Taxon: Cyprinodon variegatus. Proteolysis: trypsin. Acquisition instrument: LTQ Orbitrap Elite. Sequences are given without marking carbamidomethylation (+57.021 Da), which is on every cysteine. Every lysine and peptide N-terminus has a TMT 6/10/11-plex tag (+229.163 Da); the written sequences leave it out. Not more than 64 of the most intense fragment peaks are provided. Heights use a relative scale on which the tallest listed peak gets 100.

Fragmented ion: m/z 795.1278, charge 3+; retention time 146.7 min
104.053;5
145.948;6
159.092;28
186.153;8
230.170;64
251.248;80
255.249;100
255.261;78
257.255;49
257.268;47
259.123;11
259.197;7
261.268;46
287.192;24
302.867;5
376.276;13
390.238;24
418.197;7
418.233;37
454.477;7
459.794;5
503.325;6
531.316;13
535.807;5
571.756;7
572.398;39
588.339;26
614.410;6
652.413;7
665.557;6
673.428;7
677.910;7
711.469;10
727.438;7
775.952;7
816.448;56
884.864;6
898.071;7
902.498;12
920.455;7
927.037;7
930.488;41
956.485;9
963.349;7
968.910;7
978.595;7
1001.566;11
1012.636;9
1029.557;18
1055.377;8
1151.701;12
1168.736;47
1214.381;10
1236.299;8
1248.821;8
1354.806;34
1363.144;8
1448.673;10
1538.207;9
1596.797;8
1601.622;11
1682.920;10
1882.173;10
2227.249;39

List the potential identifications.
GMIGLDNVWGVGGGLRPVK [99%]

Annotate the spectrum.
intact tag 230.170; b6 816.448; y10 1168.736; b7 930.488; y3 572.398; b2 418.233; y11 1354.806; imm(W) 159.092; b4 588.339; b1 287.192; a2 390.238; b8 1029.557; y1 376.276; b3 531.316; y10-NH3 1151.701; a7 902.498; a8 1001.566; y4-NH3 711.469; y8 1012.636; y11++ 677.910; y16++ 927.037; a1 259.197; y13-NH3++ 775.952; y12++ 727.438; a3 503.325; imm(M) 104.053

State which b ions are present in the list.
b1, b2, b3, b4, b6, b7 and b8.